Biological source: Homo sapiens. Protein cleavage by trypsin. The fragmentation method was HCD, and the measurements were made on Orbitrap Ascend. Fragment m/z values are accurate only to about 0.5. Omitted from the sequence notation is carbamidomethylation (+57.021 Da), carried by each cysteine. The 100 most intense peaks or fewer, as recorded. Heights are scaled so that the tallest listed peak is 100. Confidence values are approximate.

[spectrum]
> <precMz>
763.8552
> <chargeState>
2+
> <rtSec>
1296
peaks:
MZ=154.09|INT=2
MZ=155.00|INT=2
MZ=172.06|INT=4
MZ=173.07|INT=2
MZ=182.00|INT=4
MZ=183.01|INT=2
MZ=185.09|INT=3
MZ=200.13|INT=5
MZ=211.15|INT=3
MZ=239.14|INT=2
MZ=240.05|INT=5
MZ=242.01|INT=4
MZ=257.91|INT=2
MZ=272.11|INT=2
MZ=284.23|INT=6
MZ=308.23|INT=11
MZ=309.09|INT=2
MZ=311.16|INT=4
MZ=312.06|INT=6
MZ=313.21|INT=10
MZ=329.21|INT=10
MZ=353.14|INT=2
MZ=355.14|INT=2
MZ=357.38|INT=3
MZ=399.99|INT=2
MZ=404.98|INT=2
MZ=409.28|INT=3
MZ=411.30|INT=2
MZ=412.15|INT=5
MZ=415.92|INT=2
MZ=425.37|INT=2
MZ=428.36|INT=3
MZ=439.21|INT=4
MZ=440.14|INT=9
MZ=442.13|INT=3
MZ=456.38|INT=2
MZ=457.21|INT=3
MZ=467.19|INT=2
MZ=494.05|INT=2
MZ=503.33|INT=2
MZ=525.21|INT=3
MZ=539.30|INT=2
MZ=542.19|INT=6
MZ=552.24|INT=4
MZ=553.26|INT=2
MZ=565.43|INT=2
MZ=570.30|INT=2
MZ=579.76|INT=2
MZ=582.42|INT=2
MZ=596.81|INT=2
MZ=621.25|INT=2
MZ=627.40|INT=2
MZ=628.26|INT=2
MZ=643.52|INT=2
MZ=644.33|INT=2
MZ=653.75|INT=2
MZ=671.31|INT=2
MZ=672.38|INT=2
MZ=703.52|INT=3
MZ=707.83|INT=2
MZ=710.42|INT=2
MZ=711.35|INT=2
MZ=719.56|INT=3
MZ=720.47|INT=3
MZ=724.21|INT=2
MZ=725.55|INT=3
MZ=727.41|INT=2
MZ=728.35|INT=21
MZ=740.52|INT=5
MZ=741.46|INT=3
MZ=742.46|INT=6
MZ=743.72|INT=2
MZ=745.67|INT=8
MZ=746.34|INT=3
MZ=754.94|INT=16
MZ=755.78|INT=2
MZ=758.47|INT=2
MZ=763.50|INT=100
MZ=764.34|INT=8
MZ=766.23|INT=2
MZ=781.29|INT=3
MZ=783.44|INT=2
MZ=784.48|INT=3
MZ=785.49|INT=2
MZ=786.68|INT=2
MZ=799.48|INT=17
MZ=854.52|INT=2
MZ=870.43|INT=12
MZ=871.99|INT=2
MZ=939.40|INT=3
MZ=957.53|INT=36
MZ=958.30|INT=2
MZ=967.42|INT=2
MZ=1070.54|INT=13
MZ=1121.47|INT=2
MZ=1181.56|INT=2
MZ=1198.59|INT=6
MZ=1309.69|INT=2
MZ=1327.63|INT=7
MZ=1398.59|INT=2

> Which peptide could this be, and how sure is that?
QAEQLSAAGEGGDAGR[Label:13C(6)15N(4)]
Chance of being right: 0.99
Close rivals: n/a

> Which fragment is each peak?
- 172.06: a(2)
- 182.00: b(2)-18
- 185.09: y(1)
- 200.13: b(2)
- 311.16: b(3)-18
- 312.06: b(3)-17
- 313.21: y(3)
- 329.21: b(3)
- 411.30: y(4)-17
- 428.36: y(4)
- 439.21: b(4)-18
- 440.14: b(4)-17
- 457.21: b(4)
- 467.19: y(5)-18
- 525.21: y(6)-17
- 542.19: y(6)
- 552.24: b(5)-18
- 570.30: b(5)
- 671.31: y(7)
- 728.35: y(8) or b(7)
- 754.94: precursor-18(2+)
- 799.48: y(9)
- 870.43: y(10)
- 939.40: y(11)-18
- 957.53: y(11)
- 967.42: b(10)-18
- 1070.54: y(12)
- 1181.56: y(13)-17
- 1198.59: y(13)
- 1309.69: y(14)-18
- 1327.63: y(14)
- 1398.59: y(15)

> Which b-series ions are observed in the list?
b2, b3, b4 and b5.

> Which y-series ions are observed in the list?
y1, y3, y4, y6, y7, y9, y10, y11, y12, y13, y14 and y15.

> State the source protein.
RNA-binding protein PNO1 (PNO1, Q9NRX1), residues 31 to 46.

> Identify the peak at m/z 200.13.
The ion at m/z 200.13 is b(2), corresponding to the first 2 residues (QA), charge 1+.